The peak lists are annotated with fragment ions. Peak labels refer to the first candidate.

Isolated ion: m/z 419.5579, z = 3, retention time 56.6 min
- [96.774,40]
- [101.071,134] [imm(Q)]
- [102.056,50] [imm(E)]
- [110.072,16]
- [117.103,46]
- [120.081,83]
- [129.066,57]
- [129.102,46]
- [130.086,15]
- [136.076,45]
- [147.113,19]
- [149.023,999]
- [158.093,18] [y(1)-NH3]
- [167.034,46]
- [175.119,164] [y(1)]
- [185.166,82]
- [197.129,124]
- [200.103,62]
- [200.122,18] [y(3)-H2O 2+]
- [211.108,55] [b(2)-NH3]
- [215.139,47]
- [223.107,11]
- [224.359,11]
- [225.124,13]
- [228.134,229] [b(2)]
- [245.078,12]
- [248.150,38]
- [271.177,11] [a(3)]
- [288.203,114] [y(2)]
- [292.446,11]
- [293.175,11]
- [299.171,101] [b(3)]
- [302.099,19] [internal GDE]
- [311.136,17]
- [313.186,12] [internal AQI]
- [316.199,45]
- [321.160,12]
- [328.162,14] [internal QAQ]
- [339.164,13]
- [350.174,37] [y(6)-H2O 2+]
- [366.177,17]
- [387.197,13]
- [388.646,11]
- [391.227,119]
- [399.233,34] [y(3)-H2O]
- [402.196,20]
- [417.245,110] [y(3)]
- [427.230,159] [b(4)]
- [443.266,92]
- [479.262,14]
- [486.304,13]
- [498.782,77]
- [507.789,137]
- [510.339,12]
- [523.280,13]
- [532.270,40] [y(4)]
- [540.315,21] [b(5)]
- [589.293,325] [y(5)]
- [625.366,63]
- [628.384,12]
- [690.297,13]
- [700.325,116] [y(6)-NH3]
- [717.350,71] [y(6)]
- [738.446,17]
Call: VQAQIQGDEIR
Estimated confidence: confident
Modified residues: none | Elemental formula: C52H89N17O19 | Theoretical neutral mass: 1255.6521 Da | Precursor mass error: -0.2 ppm | Bonds covered: 9 of 10 | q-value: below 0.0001 | Observed mass: 1255.652 Da

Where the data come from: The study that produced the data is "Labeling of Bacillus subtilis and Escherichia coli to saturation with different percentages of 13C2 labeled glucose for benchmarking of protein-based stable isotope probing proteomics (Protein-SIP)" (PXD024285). The study covers Escherichia coli and Bacillus subtilis subsp. subtilis 6051-HGW. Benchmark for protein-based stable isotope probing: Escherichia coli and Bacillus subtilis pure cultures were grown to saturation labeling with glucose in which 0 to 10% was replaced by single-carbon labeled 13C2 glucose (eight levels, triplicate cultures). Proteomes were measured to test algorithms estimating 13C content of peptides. The proteins had been digested by trypsin. Spectra were recorded on Q Exactive Plus using HCD fragmentation.